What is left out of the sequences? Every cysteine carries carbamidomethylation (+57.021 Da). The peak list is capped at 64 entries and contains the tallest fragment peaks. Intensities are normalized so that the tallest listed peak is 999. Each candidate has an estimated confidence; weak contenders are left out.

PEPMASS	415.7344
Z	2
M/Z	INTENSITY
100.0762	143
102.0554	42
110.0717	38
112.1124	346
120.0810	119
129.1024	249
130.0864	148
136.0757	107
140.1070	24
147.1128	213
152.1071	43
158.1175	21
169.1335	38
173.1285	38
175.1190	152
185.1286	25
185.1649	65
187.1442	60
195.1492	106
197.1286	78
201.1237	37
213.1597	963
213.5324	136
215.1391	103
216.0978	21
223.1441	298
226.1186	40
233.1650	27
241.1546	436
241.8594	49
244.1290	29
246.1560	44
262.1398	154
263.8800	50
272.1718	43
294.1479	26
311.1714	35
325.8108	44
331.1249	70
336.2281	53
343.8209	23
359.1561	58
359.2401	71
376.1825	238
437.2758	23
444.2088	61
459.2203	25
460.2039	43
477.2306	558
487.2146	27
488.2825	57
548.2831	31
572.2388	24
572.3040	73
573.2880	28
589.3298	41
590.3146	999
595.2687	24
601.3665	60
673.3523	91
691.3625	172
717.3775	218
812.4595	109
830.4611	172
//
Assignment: (+26.02)-ITITNDK (fair, 80%)
Precursor neutral mass: 829.454 Da
Fragment ions: 147.1128 [y1 +K]; 262.1398 [y2 +D]; 376.1825 [y3 +N]; 477.2306 [y4 +T]; 590.3146 [y5 +I]; 691.3625 [y6 +T]; 140.1070 [b1 +(+26.02)-I]; 241.1546 [b2 +T]; 129.1024 [y1-H2O]; 130.0864 [y1-NH3]; 244.1290 [y2-H2O]; 359.1561 [y3-NH3]; 459.2203 [y4-H2O]; 460.2039 [y4-NH3]; 572.3040 [y5-H2O]; 573.2880 [y5-NH3]; 673.3523 [y6-H2O]; 223.1441 [b2-H2O]; 336.2281 [b3-H2O]; 437.2758 [b4-H2O]; 112.1124 [a1]; 213.1597 [a2]; 830.4611 [precursor]; 187.1442 [internal-TI-CO]; 197.1286 [internal-TI-H2O]; 215.1391 [internal-TI]; 216.0978 [internal-TN]; 331.1249 [internal-TND]; 444.2088 [internal-ITND]

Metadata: Species of origin: Homo sapiens. The proteins had been digested by trypsin. Source instrument: Q Exactive HF. Fragments with a clear isotope pattern were recalculated as singly charged ions.